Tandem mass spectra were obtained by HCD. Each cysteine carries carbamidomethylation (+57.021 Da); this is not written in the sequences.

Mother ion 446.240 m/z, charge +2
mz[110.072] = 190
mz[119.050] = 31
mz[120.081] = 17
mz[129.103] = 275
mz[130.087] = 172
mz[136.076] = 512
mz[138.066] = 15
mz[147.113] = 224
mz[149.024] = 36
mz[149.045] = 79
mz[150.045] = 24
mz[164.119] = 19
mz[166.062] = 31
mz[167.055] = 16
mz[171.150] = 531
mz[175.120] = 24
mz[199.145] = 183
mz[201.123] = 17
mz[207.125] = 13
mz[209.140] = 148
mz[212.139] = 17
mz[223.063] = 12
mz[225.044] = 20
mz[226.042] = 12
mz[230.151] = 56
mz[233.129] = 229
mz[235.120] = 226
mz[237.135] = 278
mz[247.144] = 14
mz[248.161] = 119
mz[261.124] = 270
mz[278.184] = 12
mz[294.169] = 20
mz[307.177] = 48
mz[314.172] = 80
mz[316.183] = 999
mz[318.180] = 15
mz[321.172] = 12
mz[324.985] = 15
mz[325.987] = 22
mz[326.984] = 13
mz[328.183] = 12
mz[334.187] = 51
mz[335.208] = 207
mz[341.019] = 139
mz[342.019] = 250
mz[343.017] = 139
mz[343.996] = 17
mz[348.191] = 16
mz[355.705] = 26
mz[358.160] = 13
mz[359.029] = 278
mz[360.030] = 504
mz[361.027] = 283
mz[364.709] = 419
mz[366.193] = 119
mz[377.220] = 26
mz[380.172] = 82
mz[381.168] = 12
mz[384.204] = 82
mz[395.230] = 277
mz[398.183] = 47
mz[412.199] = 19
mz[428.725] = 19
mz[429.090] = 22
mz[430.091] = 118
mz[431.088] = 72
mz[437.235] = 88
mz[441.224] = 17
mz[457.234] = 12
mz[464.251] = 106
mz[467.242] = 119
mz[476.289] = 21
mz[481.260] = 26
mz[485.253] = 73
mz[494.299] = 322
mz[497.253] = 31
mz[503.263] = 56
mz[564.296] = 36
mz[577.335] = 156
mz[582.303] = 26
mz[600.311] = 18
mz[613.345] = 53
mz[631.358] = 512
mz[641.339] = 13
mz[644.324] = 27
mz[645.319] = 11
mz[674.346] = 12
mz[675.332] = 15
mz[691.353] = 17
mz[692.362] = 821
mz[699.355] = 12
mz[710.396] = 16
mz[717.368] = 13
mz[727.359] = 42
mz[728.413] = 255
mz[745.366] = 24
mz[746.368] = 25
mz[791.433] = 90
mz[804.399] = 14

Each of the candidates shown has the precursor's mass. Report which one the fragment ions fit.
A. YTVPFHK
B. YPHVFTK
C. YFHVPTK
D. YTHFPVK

B, i.e. YPHVFTK.

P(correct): 0.99
Annotation:
mz,ion
147.113,y1
248.161,y2
395.230,y3
494.299,y4
631.358,y5
316.183,y5²⁺
728.413,y6
364.709,y6²⁺
261.124,b2
398.183,b3
497.253,b4
644.324,b5
745.366,b6
129.103,y1-H2O
130.087,y1-NH3
230.151,y2-H2O
377.220,y3-H2O
476.289,y4-H2O
613.345,y5-H2O
307.177,y5-H2O²⁺
710.396,y6-H2O
355.705,y6-H2O²⁺
380.172,b3-H2O
727.359,b6-H2O
233.129,a2
437.235,precursor-H2O²⁺
207.125,int. PH-CO
209.140,int. HV-CO
235.120,int. PH
237.135,int. HV
247.144,int. VF
334.187,int. PHV
348.191,int. VFT
384.204,int. HVF
481.260,int. PHVF
485.253,int. HVFT
582.303,int. PHVFT
110.072,imm(H)
120.081,imm(F)
136.076,imm(Y)